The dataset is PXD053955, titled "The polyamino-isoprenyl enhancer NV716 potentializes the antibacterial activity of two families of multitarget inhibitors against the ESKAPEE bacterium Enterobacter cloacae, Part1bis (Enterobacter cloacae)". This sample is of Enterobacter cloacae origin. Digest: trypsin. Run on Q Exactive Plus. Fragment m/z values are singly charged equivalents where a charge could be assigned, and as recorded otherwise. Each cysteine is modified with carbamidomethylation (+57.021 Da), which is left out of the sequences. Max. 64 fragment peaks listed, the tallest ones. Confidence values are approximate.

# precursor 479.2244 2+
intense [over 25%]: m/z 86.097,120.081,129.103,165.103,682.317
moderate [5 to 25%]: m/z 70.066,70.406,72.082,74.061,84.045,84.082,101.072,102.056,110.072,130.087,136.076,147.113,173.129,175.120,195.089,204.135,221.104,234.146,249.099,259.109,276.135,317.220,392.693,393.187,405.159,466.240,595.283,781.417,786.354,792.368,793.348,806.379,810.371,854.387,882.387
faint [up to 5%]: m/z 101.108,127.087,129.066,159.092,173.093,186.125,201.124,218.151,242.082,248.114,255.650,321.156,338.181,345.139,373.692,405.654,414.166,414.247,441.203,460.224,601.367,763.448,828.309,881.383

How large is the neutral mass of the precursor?
Applying (m/z − 1.00728) × 2 yields 956.434 Da.

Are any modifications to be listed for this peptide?
No, there is none to report.

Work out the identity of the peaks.
175.120 y1+ +R, 338.181 y2+ +Y, 466.240 y3+ +Q, 595.283 y4+ +E, 682.317 y5+ +S, 810.371 y6+ +Q, 276.135 b2+ +FQ, 321.156 y2-NH3+, 792.368 y6-H2O+, 793.348 y6-NH3+, 259.109 b2-NH3+, 345.139 int QSE, 84.045 Imm-E-H2O, 101.072 Imm-Q, 102.056 Imm-E, 120.081 Imm-F, 136.076 Imm-Y

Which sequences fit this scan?
  FQSEQYR: confident, 99%

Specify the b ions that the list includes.
b2.

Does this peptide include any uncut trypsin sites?
It has none.

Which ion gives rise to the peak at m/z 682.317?
Identity of m/z 682.317: y5+ - the last 5 residues (SEQYR), charge 1+.